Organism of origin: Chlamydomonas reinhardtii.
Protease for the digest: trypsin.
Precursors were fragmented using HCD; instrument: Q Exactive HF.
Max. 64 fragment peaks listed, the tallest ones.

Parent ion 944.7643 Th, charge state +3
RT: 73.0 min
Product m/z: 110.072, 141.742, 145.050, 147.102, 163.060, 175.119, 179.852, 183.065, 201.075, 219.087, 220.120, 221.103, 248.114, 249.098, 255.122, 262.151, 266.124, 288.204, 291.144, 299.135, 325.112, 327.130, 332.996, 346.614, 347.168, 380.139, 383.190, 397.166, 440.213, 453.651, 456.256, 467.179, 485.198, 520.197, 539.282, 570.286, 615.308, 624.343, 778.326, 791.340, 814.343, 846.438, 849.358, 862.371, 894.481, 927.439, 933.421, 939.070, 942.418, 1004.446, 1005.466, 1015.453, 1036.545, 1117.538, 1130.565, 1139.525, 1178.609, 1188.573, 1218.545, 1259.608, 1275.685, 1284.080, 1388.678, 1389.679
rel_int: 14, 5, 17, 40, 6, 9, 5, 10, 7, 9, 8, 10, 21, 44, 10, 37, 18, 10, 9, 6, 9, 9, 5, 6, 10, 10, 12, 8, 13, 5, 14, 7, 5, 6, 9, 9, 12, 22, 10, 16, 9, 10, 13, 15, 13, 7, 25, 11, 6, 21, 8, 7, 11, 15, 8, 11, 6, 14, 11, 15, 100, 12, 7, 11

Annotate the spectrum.
immonium H = 110.072, y1 = 175.119, b2-H2O = 248.114, b2-NH3 = 249.098, y2 = 262.151, b2 = 266.124, b3-NH3 = 380.139, b3 = 397.166, b15-H2O++ = 778.326, y7 = 791.340, b16-NH3++ = 814.343, b17-H2O++ = 849.358, y8 = 862.371, y19++ = 927.439, y9 = 933.421, y10 = 1004.446, y21-H2O++ = 1005.466, y11 = 1117.538, y23++ = 1139.525, y12 = 1188.573, y25++ = 1218.545, y13 = 1259.608, y26++ = 1284.080

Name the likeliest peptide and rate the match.
QHMSASYSSGLASHEAALAAAGGHYDSR, 99%